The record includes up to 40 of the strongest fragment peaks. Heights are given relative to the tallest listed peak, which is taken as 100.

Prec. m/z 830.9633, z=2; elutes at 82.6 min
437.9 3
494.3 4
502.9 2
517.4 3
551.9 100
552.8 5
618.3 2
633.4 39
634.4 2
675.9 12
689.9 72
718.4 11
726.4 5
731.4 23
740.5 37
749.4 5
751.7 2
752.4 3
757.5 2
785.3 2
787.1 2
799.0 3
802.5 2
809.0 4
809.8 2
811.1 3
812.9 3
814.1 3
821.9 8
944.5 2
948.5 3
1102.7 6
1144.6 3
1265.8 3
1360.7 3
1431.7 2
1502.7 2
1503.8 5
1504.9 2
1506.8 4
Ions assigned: 1144.6 (y7); 517.4 (b3); 1102.7 (b6); 551.9 (b6++); 1265.8 (b7); 633.4 (b7++); 689.9 (b8++); 740.5 (b9++); 731.4 (b9-H2O++); 821.9 (p-H2O++)
What it could be:
1) (tmt)-ASEK(tmt)LDYITY 0.99
Elemental formula: C71[13C]8H123N13[15N]2O23
Calculated mass: 1659.9125 Da
Share of listed intensity explained: 73%
Cleavages seen: 5 of 9
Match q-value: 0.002
Specificity: one end was not made by the enzyme
Residues the ladder does not order: A1-E3, K4-D6

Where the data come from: The sample is from Homo sapiens. Experimental condition: fraction: 5. Protease for the digest: trypsin. Recorded with CID fragmentation (instrument: Orbitrap Fusion Lumos). Fragment masses are of low resolution, good to about 0.5 m/z.